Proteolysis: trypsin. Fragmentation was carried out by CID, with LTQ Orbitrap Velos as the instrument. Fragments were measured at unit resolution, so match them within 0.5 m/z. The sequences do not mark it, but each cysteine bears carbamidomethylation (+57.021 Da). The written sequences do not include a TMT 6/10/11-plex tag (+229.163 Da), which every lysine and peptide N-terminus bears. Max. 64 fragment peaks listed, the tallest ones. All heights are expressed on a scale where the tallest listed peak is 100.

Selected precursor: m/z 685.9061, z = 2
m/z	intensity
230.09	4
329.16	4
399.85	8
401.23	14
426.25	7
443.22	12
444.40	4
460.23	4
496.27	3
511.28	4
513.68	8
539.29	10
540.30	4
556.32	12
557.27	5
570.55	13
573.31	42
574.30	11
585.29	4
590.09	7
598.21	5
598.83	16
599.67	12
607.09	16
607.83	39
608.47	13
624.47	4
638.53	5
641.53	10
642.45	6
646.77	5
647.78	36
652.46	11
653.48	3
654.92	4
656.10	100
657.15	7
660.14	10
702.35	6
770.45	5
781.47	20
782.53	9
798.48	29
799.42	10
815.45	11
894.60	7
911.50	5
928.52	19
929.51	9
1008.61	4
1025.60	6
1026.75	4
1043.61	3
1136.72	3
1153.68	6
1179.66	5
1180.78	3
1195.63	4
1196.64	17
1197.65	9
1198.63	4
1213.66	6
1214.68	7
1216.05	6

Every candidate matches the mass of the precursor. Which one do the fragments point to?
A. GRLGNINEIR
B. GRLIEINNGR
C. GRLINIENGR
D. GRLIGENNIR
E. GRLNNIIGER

GRLIEINNGR, labeled B. Series b and y, matched ions: 6 for A, 15 for B, 10 for C, 7 for D and 6 for E.

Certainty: very strong, 99%
Annotated peaks: 329.16 (y3-NH3); 426.25 (b2-NH3); 443.22 (b2 or y4-NH3); 460.23 (y4); 539.29 (b3-NH3); 540.30 (b3-NH3 isotope); 556.32 (b3); 557.27 (b3 isotope); 570.55 (b8²⁺); 573.31 (y5); 574.30 (y5 isotope); 598.83 (b9²⁺); 641.53 (a4); 652.46 (b4-NH3); 653.48 (b4-NH3 isotope); 702.35 (y6); 770.45 (a5); 781.47 (b5-NH3); 782.53 (b5-NH3 isotope); 798.48 (b5); 799.42 (b5 isotope); 815.45 (y7); 894.60 (b6-NH3); 928.52 (y8); 929.51 (y8 isotope); 1008.61 (b7-NH3); 1025.60 (b7); 1026.75 (b7 isotope); 1179.66 (b9-NH3); 1180.78 (b9-NH3 isotope); 1196.64 (b9); 1197.65 (b9 isotope)